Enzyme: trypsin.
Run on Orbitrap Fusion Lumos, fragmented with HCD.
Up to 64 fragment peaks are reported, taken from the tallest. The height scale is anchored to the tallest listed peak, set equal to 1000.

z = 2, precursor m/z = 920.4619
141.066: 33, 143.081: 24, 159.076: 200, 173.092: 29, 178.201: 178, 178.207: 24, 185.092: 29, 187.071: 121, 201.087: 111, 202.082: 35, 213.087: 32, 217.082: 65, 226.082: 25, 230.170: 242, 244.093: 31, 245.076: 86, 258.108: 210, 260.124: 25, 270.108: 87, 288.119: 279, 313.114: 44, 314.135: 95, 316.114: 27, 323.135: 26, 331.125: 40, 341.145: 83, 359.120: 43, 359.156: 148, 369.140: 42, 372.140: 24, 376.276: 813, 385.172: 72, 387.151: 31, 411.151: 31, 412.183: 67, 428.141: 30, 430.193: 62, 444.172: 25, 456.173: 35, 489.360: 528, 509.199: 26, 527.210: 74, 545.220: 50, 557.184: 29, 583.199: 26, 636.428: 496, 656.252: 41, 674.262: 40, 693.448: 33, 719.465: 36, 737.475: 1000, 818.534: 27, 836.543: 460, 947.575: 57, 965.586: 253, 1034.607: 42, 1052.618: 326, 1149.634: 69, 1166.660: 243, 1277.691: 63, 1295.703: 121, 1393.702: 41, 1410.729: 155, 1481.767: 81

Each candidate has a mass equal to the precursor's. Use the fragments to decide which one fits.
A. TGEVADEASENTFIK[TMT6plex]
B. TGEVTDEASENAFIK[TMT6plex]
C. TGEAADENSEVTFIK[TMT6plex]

Answer: C
Matched fragment ions of the b and y series: 6 for A, 5 for B and 17 for C.

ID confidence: near certain
Labelled peaks: b2-H2O = 141.07, int AA = 143.08, b2 = 159.08, int EA-CO = 173.09, int GE = 187.07, int EA = 201.09, int NS = 202.08, int SE = 217.08, int EN-H2O = 226.08, intact tag = 230.17, int EN = 244.09, int DE = 245.08, int GEA = 258.11, a3 = 260.12, b3-H2O = 270.11, b3 = 288.12, int ENS-H2O = 313.11, int ADE = 316.11, int ENS = 331.13, b4-H2O = 341.15, int DEN = 359.12, b4 = 359.16, y1 = 376.28, int EAAD = 387.15, b5-H2O = 412.18, b5 = 430.19, y2 = 489.36, b6-H2O = 527.21, b6 = 545.22, y3 = 636.43, b7-H2O = 656.25, b7 = 674.26, y4-H2O = 719.47, y4 = 737.48, y5-H2O = 818.53, y5 = 836.54, y6-H2O = 947.58, y6 = 965.59, y7-H2O = 1034.61, y7 = 1052.62, y8-NH3 = 1149.63, y8 = 1166.66, y9-H2O = 1277.69, y9 = 1295.70, y10-NH3 = 1393.70, y10 = 1410.73, y11 = 1481.77